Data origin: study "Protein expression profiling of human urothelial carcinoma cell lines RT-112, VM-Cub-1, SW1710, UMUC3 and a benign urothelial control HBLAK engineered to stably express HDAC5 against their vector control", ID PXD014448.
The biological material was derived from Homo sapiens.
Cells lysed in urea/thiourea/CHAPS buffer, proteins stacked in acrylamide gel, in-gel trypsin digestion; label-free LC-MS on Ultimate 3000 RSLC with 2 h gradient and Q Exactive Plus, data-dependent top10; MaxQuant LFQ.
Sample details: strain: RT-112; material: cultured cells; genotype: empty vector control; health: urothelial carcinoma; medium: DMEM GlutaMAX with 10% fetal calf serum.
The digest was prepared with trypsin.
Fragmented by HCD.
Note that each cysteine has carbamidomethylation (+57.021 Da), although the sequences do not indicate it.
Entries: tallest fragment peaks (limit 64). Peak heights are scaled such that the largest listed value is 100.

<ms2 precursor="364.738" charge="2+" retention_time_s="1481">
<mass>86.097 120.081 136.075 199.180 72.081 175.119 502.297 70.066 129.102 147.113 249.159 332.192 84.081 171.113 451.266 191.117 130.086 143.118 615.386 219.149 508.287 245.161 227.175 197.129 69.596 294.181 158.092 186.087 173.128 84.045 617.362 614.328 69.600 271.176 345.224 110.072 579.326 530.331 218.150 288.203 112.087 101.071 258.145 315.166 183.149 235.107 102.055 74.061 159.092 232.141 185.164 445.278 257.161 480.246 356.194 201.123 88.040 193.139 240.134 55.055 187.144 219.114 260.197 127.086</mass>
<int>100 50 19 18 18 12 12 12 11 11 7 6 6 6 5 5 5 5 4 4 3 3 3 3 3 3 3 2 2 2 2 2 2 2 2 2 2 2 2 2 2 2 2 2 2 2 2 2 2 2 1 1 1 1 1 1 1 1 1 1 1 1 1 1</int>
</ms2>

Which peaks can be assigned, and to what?
147.113 y1 | 332.192 y3 | 445.278 y4 | 502.297 y5 | 615.386 y6 | 227.175 b2 | 129.102 y1-H2O | 130.086 y1-NH3 | 257.161 y2-H2O | 258.145 y2-NH3 | 315.166 y3-NH3 | 199.180 a2 | 143.118 int(LG-CO) | 158.092 int(GQ-CO) | 171.113 int(LG) | 186.087 int(GQ) | 356.194 int(GLGQ) | 84.045 immonium Q-NH3 | 84.081 immonium K-NH3 | 86.097 immonium L/I | 101.071 immonium Q

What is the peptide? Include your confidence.
LLGLGQK
Confidence in the match: 0.98

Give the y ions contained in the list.
y1, y3, y4, y5 and y6.

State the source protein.
Nuclear autoantigenic sperm protein (NASP, P49321), residues 46 to 52.

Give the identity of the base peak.
Peak m/z 86.097 -> immonium L/I: the immonium ion of leucine or isoleucine.